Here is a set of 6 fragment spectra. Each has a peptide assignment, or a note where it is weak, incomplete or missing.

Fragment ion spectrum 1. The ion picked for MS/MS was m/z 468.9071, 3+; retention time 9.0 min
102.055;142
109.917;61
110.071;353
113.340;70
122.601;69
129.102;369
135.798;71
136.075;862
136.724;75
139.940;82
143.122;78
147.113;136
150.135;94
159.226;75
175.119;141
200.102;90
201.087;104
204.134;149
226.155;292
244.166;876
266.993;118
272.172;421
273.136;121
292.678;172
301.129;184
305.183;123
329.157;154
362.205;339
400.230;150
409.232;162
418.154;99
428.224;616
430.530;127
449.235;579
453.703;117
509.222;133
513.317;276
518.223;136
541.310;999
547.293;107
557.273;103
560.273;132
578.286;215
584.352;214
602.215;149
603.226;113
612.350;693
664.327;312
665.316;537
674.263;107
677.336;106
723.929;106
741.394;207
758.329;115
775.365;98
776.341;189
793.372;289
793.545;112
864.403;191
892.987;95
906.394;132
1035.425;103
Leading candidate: GRDVIAQ[+0.9840]SQSGTGK
Reliability: 55%
Alternative assignments: GRDVIAQSQ[+0.9840]SGTGK (confidence 40%)
Fragment assignments (best match): b5 at 541.31 | b6 at 612.35 | b4 at 428.22 | y5 at 449.24 | y1-H2O at 129.10 | y4 at 362.21 | y7 at 664.33 | y8 at 793.37 | a5 at 513.32 | a6 at 584.35 | b7 at 741.39 | y9 at 864.40 | y8-NH3 at 776.34 | b3 at 329.16 | a4 at 400.23 | y2 at 204.13 | y1 at 147.11 | y6-NH3 at 560.27 | y3 at 305.18 | y8-H2O at 775.37

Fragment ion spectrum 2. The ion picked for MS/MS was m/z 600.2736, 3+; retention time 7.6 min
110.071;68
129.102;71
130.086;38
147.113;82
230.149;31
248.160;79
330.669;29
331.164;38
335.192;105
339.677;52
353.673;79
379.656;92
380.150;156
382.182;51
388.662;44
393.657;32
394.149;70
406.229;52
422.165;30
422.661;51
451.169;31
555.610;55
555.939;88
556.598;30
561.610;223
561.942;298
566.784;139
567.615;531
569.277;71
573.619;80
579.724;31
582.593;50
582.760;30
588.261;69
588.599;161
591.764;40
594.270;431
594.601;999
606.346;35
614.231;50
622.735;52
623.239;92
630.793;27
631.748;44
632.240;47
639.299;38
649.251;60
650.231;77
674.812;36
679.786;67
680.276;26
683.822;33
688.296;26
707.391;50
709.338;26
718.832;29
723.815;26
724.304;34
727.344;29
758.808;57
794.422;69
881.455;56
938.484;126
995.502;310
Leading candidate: QRS[+79.9663]SQHGGSSTSLASTK
Reliability: 70%
Alternative assignments: QRSS[+79.9663]QHGGSSTSLASTK (confidence 25%)
Fragment assignments (best match): parent-NH3³⁺ at 594.60 | parent-H3PO4³⁺ at 567.62 | parent-H2O³⁺ at 594.27 | y11 at 995.50 | y12²⁺ at 566.78 | y10 at 938.48 | y3 at 335.19 | y1 at 147.11 | b6-H3PO4²⁺ at 353.67 | y2 at 248.16 | b5-NH3 at 650.23 | b5-H3PO4 at 569.28 | y1-H2O at 129.10 | b6-NH3²⁺ at 394.15 | y8 at 794.42 | imm H at 110.07 | b5-H2O at 649.25 | y9 at 881.46 | y4 at 406.23 | b7-H3PO4²⁺ at 382.18 | b7-NH3²⁺ at 422.66 | y7 at 707.39 | b12-NH3²⁺ at 632.24 | b12-H2O²⁺ at 631.75 | b12-H3PO4²⁺ at 591.76 | y1-NH3 at 130.09 | y6 at 606.35 | b14-NH3²⁺ at 724.30 | b14-H3PO4²⁺ at 683.82 | b6-H2O²⁺ at 393.66 | y2-H2O at 230.15 | b8-NH3²⁺ at 451.17 | b7-H2O²⁺ at 422.17 | b15-H3PO4²⁺ at 727.34 | b13-H2O²⁺ at 688.30 | b14-H2O²⁺ at 723.82

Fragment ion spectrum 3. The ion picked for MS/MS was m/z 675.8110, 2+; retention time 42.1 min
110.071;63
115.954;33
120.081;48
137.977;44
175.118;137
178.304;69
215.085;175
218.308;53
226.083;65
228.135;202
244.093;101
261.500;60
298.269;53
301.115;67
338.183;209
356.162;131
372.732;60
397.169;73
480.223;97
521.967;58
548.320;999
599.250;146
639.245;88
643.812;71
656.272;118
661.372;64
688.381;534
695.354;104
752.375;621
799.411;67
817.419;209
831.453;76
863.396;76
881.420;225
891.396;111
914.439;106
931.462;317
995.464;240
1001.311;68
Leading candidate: C[+39.9949]VLNEGM[+15.9949]PIYR
Reliability: 70%
Alternative assignments: anything else (confidence 30%)
Fragment assignments: y4 at 548.32 | y6 at 752.38 | y6-CH4SO at 688.38 | y8-CH4SO at 931.46 | y8 at 995.46 | y7 at 881.42 | y2 at 338.18 | y7-CH4SO at 817.42 | LN internal at 228.14 | a2 at 215.09 | b5 at 599.25 | y1 at 175.12 | b3 at 356.16 | b6 at 656.27 | y5 at 695.35 | NE internal at 244.09 | b6-NH3 at 639.25 | parent-CH4SO²⁺ at 643.81 | NEG internal at 301.12 | NE-H2O internal at 226.08

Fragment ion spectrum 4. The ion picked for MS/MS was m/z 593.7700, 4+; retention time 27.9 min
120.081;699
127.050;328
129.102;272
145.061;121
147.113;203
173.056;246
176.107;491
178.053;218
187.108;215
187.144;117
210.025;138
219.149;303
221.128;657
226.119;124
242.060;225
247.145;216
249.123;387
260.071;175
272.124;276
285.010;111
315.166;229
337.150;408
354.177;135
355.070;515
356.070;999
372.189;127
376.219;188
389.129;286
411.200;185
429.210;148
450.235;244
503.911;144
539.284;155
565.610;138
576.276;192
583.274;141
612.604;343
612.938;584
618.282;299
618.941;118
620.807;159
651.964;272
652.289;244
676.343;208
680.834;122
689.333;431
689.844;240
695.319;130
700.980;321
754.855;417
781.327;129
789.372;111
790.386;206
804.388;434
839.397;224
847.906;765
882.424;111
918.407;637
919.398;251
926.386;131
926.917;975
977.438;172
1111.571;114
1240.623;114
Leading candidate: GDVFTC[+57.0215]S[-18.0106]VM[+15.9949]HEALHNHYTQK
Reliability: 75%
Alternative assignments: GDVFT[-18.0106]C[+57.0215]SVM[+15.9949]HEALHNHYTQK (confidence 15%)
Fragment assignments (best match): y15²⁺ at 926.92 | imm F at 120.08 | y15-NH3²⁺ at 918.41 | y11²⁺ at 689.33 | y17³⁺ at 700.98 | y15³⁺ at 618.28 | b3 at 272.12 | y1-H2O at 129.10 | y16³⁺ at 651.96 | b2 at 173.06 | y5 at 676.34 | y6 at 790.39 | y1 at 147.11 | y3 at 376.22 | y16²⁺ at 977.44 | y10²⁺ at 620.81 | y4 at 539.28 | y5³⁺ at 226.12 | a2 at 145.06 | y9 at 1111.57 | y10 at 1240.62

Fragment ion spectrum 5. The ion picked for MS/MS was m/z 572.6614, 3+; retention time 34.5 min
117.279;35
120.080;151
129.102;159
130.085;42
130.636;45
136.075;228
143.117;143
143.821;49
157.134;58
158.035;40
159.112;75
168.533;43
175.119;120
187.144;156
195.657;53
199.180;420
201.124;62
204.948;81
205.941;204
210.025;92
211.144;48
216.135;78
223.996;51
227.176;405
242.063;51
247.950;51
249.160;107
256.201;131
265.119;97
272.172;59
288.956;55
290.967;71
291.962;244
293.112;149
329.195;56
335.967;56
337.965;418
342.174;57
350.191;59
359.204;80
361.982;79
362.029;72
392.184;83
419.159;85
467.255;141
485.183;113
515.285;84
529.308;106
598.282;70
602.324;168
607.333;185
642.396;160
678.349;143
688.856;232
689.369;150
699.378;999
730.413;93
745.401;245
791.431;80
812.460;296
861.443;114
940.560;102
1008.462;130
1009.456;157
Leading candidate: LLIYKAST[-18.0106]LESGVPSR
Reliability: 20%
Alternative assignments: LLIYKAS[-18.0106]TLESGVPSR (confidence 10%); anything else (confidence 70%)
Fragment assignments (best match): a2 at 199.18 | b2 at 227.18 | y14²⁺ at 745.40 | y13²⁺ at 688.86 | imm Y at 136.08 | y12²⁺ at 607.33 | y6 at 602.32 | y1 at 175.12 | y5 at 515.29 | y3 at 359.20 | y3-NH3 at 342.17

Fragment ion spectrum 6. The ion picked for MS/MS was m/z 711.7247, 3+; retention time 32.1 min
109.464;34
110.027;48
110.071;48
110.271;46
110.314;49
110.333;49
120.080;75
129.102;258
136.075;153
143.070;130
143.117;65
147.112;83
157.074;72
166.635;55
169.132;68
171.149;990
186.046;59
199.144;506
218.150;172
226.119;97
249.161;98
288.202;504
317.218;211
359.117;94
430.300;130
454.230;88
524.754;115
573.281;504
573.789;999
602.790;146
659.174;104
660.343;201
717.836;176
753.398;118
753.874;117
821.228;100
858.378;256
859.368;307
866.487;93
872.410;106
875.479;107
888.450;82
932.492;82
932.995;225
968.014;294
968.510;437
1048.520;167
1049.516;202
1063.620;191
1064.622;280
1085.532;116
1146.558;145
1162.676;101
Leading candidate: VVAN[+0.9840]GDTANKVGTYQLAIVAK
Reliability: 55%
Alternative assignments: VVANGDTAN[+0.9840]KVGTYQLAIVAK (confidence 30%); anything else (confidence 15%)
Fragment assignments (best match): a2 at 171.15 | b2 at 199.14 | y19²⁺ iso1 at 968.51 | y19²⁺ at 968.01 | y1-H2O at 129.10 | y3 at 317.22 | y10 at 1063.62 | y2 at 218.15 | imm Y at 136.08 | y4 at 430.30 | y11 at 1162.68 | AN[+0.9840]GD internal at 359.12 | y1 at 147.11 | y18²⁺ at 932.49

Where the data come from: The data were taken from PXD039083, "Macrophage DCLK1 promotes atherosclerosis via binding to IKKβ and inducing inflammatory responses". This sample is of Homo sapiens origin. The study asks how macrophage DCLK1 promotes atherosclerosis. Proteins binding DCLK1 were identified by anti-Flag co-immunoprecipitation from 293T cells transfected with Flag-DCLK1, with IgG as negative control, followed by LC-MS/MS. Sample conditions: strain: HEK293T; material: cell lysate immunoprecipitate; genotype: Flag-DCLK1 overexpression; extract: co-immunoprecipitation. Digestion was done with trypsin. The instrument in this experiment was Q Exactive Plus; ions were fragmented by HCD.